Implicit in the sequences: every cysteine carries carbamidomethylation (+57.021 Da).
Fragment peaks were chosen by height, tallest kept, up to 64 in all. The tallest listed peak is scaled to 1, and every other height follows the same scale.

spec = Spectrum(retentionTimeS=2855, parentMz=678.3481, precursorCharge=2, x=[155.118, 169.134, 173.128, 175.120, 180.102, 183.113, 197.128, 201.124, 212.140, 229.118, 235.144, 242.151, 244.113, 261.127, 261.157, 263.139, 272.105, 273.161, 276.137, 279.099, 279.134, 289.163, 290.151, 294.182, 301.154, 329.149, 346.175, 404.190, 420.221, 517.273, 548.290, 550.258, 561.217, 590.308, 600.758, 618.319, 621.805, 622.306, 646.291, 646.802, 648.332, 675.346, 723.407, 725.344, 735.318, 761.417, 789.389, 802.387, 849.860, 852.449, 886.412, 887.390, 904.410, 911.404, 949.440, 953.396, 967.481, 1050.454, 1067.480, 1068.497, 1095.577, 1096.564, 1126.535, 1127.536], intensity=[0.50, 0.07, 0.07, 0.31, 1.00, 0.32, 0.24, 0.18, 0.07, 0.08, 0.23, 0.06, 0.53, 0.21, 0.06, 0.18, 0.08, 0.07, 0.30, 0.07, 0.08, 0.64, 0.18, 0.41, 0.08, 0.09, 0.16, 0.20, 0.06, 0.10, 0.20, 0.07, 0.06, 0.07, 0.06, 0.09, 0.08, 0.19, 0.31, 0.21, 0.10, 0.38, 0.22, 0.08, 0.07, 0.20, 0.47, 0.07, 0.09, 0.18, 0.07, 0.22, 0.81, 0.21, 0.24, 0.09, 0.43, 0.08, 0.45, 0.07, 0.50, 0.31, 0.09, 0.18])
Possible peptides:
  IM[+15.9949]KDEGTSALFK [0.99]
Mods: oxidation on M2
Matched intensity: 20%
Bonds covered: 7 of 11
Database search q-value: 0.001
From protein: ADP/ATP translocase (ANT1, B8BR30)
Precursor neutral mass: 1354.682 Da
Identified fragments: 197.128 b2-64; 261.127 b2; 294.182 y2; 548.290 y10(2+); 621.805 y11(2+); 723.407 y7; 852.449 y8; 949.440 b9; 967.481 y9; 1095.577 y10

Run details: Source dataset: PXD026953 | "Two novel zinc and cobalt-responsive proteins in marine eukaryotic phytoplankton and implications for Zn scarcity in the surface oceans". Enzyme: trypsin. The mass spectrometer was Q Exactive.